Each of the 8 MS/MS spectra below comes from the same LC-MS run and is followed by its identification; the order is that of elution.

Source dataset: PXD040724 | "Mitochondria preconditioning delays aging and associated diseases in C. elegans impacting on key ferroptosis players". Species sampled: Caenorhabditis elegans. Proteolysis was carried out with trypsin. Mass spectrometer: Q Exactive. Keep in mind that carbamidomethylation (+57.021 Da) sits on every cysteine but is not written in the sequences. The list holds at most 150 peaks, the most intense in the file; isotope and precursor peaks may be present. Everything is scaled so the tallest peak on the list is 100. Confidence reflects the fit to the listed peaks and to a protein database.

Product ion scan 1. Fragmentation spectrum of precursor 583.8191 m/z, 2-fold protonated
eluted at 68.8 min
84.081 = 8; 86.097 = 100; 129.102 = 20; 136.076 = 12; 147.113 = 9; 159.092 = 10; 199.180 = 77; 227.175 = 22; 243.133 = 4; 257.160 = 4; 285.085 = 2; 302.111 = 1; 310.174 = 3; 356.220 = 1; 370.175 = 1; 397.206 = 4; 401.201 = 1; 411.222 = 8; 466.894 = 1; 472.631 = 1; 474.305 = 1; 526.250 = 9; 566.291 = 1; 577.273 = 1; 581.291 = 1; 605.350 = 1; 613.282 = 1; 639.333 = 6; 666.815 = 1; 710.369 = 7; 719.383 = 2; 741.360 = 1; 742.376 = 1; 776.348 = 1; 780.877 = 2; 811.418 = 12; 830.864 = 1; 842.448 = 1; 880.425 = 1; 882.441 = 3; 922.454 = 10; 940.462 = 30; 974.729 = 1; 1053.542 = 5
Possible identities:
#1 IIETAIDTYK - firm
Cleavages seen: 9 of 9
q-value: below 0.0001
Peaks accounted for: imm L/I 86.097, a2 199.180, y8 940.462, b2 227.175, y1-H2O 129.102, imm Y 136.076, y7 811.418, y8-H2O 922.454, y1 147.113, y4 526.250, y3 411.222, imm K-NH3 84.081, y6 710.369, y5 639.333, y9 1053.542, internal-IE 243.133, y7-H2O++ 397.206, y2 310.174, b3 356.220, internal-TAID 401.201

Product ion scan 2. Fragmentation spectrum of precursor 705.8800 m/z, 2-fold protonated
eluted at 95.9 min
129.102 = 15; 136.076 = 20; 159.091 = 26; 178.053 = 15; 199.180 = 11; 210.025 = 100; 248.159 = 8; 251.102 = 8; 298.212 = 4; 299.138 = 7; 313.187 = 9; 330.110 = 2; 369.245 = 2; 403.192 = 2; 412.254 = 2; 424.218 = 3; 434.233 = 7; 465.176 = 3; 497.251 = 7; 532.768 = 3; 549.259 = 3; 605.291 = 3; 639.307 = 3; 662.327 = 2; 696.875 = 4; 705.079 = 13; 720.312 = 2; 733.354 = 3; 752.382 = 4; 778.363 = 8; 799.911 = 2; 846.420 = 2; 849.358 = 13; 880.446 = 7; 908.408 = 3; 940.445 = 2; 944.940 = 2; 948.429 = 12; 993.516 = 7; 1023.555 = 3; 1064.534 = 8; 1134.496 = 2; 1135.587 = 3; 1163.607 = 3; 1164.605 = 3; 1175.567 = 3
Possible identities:
#1 SRFNPMLFAVTK - good
Cleavages seen: 5 of 11
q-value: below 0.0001
Peaks accounted for: y1-H2O 129.102, b9 1064.534, y2 248.159, b8 993.516, b8++ 497.251, p-H2O++ 696.875, b9++ 532.768, b10 isotope 1164.605, b10 1163.607, b6 733.354, b7 846.420
Probably mixed in: DYWVEDVDESR (2+, m/z 706.80): b3 465.176, y5 605.291, y6 720.312, y7 849.358, y8 948.429

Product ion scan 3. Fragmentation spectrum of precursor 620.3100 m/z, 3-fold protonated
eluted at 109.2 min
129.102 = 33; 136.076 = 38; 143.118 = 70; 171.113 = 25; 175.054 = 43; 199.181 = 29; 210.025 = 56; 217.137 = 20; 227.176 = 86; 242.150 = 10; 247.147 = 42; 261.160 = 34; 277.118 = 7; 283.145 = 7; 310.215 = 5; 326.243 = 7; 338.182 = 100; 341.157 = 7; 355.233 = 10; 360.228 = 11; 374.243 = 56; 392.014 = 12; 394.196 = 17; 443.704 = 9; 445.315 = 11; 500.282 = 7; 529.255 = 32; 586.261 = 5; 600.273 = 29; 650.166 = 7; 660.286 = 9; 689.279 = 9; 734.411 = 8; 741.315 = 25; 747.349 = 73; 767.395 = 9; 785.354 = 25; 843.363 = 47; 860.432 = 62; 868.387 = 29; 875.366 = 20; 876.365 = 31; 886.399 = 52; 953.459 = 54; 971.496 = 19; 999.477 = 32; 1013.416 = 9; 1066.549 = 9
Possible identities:
#1 GRVQNDDTIIFFDYR - good
Cleavages seen: 6 of 14
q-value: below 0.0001
Peaks accounted for: y2 338.182, y5 747.349, y6 860.432, internal-IIF 374.243, b8 886.399, imm Y 136.076, b9 999.477, b8-H2O 868.387, y4 600.273, b7 785.354, a9 971.496, b8++ 443.704

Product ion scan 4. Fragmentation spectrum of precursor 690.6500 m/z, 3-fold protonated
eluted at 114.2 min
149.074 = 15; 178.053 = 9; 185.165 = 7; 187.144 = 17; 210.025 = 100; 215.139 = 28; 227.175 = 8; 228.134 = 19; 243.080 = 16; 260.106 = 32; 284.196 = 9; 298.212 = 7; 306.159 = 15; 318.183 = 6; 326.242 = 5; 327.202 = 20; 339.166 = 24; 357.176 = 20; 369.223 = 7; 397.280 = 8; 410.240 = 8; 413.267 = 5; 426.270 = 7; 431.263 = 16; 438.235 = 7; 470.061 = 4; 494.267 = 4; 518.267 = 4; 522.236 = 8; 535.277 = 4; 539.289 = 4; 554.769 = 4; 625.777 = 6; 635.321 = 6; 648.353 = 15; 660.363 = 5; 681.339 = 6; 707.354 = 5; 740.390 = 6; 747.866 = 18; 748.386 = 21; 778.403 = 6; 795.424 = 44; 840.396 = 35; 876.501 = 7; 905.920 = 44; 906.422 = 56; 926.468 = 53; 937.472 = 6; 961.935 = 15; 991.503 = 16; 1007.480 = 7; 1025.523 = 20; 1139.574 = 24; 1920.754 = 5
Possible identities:
#1 MQMGEGGDSSVDKLISEMR - good
Cleavages seen: 6 of 18
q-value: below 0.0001
Peaks accounted for: y17++ isotope 906.422, y17++ 905.920, y16++ 840.396, b2 260.106, b2-NH3 243.080, y2 306.159, y4 522.236, y7 876.501, y12-H2O++ 681.339, y5 635.321
Probably mixed in: ELNVMFIETSAK (2+, m/z 691.36): b3 357.176, y6 648.353, y7 795.424, y8 926.468, y10 1139.574

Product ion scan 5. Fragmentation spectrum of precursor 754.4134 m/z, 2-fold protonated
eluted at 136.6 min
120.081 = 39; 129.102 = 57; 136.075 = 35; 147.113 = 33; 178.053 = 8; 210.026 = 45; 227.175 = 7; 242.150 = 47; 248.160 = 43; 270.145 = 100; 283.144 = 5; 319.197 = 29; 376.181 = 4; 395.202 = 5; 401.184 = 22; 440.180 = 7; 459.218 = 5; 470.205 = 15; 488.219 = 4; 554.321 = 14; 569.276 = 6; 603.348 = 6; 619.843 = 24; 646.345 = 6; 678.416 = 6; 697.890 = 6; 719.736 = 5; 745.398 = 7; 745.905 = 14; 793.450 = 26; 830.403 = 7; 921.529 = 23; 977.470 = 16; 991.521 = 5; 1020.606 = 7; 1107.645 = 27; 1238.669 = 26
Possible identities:
#1 (+42.01)-AGVMSVKDFIVATK - firm
Cleavages seen: 11 of 13
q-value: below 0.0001
Peaks accounted for: b3 270.145, y1-H2O 129.102, a3 242.150, y2 248.160, imm F 120.081, y1 147.113, y3 319.197, y10 1107.645, y11 1238.669, y7 793.450, y11++ 619.843, y8 921.529, b4 401.184, b9 977.470, b5-H2O 470.205, y10++ 554.321, p-NH3++ 745.905, y9 1020.606, p-H2O++ 745.398, b8 830.403, y13++ 697.890, y6 678.416, b6-H2O 569.276, b5 488.219

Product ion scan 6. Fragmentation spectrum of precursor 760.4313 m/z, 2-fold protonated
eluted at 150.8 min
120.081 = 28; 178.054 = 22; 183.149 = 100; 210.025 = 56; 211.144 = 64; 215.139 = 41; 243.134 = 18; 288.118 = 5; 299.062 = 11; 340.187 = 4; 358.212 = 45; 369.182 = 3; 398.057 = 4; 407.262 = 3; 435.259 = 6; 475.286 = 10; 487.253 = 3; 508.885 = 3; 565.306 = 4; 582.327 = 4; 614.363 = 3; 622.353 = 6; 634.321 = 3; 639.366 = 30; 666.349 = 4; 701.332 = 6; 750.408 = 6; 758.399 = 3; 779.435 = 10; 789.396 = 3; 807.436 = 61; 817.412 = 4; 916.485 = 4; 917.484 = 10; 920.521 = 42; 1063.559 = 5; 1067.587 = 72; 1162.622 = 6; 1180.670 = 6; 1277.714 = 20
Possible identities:
#1 EIPIFIGQFSQLK - firm
Cleavages seen: 8 of 12
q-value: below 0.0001
Peaks accounted for: internal-IP-CO 183.149, y9 1067.587, internal-IP 211.144, y7 807.436, internal-PIF 358.212, y8 920.521, a2 215.139, y11++ 639.366, imm F 120.081, y11 1277.714, b2 243.134, y4 475.286, y5 622.353, y6 750.408, b4-H2O 435.259, y10 1180.670, b5-H2O 582.327, b3 340.187

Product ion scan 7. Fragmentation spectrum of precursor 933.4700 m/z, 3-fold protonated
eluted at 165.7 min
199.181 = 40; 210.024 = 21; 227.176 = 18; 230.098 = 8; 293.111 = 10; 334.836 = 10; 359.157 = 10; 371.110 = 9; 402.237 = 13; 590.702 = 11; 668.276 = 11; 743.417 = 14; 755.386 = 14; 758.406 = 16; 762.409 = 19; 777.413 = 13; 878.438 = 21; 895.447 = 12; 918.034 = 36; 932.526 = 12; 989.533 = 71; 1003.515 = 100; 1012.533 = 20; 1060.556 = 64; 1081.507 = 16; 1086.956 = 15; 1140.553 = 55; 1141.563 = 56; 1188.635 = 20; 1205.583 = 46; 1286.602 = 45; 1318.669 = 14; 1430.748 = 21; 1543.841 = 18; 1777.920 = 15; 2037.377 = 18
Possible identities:
#1 LLYECNPMAYIIEQAGGLATTGKER - good
Cleavages seen: 10 of 24
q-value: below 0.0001
Peaks accounted for: y19++ 1003.515, y10 989.533, y11 1060.556, y21++ 1140.553, y23++ 1286.602, a2 199.181, y14 1430.748, y12 1188.635, y7 762.409, b2 227.176, y15 1543.841, y17 1777.920, internal-YE 293.111

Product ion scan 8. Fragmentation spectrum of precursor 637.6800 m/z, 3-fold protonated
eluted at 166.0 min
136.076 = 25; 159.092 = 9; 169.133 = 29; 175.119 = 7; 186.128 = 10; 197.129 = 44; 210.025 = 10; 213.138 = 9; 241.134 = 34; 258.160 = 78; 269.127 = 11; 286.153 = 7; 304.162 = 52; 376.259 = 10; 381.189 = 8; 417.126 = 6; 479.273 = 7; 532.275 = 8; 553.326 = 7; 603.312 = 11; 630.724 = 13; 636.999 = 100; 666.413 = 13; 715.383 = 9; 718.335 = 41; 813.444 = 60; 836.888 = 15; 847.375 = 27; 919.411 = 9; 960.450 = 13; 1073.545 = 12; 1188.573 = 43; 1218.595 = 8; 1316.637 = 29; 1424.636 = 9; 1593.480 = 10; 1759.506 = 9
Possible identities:
#1 WVPVIKDIIEDAIDER - firm
Cleavages seen: 11 of 15
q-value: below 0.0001
Peaks accounted for: a2 258.160, y14++ 813.444, y2 304.162, internal-VP 197.129, y10 1188.573, y6 718.335, internal-VP-CO 169.133, y7 847.375, y8 960.450, y9 1073.545, y5 603.312, imm W 159.092, y12++ 715.383, y4 532.275, b2 286.153, y1 175.119